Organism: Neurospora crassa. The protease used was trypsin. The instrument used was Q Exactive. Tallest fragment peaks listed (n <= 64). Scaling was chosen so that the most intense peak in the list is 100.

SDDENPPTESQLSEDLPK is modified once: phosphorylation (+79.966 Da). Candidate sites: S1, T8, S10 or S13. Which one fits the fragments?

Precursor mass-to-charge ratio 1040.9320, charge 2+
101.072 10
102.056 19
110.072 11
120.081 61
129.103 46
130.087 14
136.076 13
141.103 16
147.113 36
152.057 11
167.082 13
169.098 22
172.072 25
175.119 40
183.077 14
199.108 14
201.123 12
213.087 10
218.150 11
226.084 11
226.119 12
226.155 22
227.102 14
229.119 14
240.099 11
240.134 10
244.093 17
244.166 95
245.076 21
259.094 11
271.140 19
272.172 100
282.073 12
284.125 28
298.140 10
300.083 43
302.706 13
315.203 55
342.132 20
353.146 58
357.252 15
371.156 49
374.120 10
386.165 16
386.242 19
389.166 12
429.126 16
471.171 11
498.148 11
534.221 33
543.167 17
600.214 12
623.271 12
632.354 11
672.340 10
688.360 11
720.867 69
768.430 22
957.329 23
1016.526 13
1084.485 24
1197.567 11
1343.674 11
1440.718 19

The modification is assigned to S1: S(ph)DDENPPTESQLSEDLPK. Compatible with y13^2 at 720.867, y12 at 1343.674 and y13 at 1440.718: S1. Not compatible: T8. Modification at S1 explains y13^2 at 720.867, y9 at 1016.526 and y13 at 1440.718; modification at S10 does not. There is a fit between y13^2 at 720.867, y9 at 1016.526 and y13 at 1440.718 and S1, and none between y13^2 at 720.867, y9 at 1016.526 and y13 at 1440.718 and S13.

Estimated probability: 99%
Matched peaks: 147.11 y1, 244.17 y2, 357.25 y3, 688.36 y6, 1016.53 y9, 1343.67 y12, 672.34 y12^2, 1440.72 y13, 720.87 y13^2, 129.10 y1-H2O, 130.09 y1-NH3, 226.16 y2-H2O, 300.08 b3-H3PO4, 429.13 b4-H3PO4, 543.17 b5-H3PO4, 101.07 Imm-Q, 102.06 Imm-E